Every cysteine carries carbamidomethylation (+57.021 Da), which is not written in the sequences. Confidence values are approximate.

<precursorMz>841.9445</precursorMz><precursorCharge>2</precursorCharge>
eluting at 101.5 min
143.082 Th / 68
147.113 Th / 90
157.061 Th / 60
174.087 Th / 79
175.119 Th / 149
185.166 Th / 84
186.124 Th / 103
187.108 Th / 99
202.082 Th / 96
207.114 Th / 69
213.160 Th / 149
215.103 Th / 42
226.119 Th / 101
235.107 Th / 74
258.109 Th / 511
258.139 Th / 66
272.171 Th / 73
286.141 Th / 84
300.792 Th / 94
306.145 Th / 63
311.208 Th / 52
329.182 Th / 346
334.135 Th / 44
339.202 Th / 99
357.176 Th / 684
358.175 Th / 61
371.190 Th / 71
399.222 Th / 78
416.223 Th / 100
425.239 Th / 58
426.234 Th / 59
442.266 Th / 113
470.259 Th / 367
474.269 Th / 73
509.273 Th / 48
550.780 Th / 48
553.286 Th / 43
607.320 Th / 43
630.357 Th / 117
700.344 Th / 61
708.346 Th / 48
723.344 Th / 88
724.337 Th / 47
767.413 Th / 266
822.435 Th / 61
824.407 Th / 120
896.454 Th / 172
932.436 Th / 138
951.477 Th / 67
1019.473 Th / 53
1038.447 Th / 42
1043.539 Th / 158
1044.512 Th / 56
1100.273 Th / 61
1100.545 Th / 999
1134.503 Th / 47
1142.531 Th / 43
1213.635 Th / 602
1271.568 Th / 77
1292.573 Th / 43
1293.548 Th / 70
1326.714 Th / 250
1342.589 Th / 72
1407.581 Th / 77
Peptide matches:
* AADVIIGFEHGVAVER	0.99
PTMs: none; Monoisotopic mass: 1681.8788 Da; Mass error: -2.6 ppm; Residues whose order the peaks leave open: G11-V12, A13-E15
Explained peaks:
y1	175.12
y4	474.27
y6	630.36
y7	767.41
y8	896.45
y9	1043.54
y10	1100.55
y10^2	550.78
y11	1213.64
y11^2	607.32
y12	1326.71
b2	143.08
b3	258.11
b4	357.18
b5	470.26
a4	329.18
a5	442.27
VI-CO internal	185.17
DV-CO internal	187.11
VI internal	213.16
DV internal	215.10
ADV internal	286.14
ADVI internal	399.22

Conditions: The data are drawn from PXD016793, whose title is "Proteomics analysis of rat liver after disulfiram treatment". Derived from Rattus norvegicus. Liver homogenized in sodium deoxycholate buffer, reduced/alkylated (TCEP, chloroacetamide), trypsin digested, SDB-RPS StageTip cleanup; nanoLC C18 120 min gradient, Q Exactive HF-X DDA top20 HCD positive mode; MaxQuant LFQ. Experimental condition: strain: Sprague-Dawley; material: liver; treatment: none (standard diet alone); dose: 0 mg/kg body weight; medium: standard diet; time: 12 weeks. Enzyme: trypsin. The spectra were recorded with HCD fragmentation.